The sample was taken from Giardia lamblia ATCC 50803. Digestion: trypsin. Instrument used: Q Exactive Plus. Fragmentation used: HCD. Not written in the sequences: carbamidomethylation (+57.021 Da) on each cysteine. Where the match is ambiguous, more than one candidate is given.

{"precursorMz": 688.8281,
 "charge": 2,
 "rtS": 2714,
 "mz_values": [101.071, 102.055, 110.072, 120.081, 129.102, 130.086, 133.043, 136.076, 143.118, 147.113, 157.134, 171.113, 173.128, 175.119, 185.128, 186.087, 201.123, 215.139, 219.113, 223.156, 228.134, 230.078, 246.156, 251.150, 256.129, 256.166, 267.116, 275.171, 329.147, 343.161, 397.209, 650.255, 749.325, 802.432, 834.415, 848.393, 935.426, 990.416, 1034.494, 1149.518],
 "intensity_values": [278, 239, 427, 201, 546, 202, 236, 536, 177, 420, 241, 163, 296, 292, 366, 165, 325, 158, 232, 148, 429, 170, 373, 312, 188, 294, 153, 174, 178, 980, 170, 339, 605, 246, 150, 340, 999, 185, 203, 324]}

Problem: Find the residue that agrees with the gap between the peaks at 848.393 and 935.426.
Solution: A gap of 87.033 fits serine (S), residue mass 87.032.

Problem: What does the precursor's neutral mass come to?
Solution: It is 1375.642 Da, since (m/z − 1.00728) × 2 gives that value.

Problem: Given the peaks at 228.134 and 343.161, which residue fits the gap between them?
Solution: gap=115.027; residue=aspartate (D); residue mass=115.027

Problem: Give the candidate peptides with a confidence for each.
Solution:
#1 INDVSVVCEDAR	99%

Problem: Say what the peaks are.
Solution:
| m/z | ion |
|---|---|
| 175.119 | y(1)+ |
| 246.156 | y(2)+ |
| 650.255 | y(5)+ |
| 749.325 | y(6)+ |
| 848.393 | y(7)+ |
| 935.426 | y(8)+ |
| 1034.494 | y(9)+ |
| 1149.518 | y(10)+ |
| 228.134 | b(2)+ |
| 343.161 | b(3)+ |
| 329.147 | internal NDV |
| 102.055 | E immonium |
| 133.043 | C(cam) immonium |

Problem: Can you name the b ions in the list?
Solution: b2 and b3.

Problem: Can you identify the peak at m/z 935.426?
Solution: What appears at m/z 935.426 is y(8)+, namely the last 8 residues (SVVCEDAR), charge 1+.

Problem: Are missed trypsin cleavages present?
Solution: It has none.

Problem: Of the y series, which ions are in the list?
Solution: y1, y2, y5, y6, y7, y8, y9 and y10.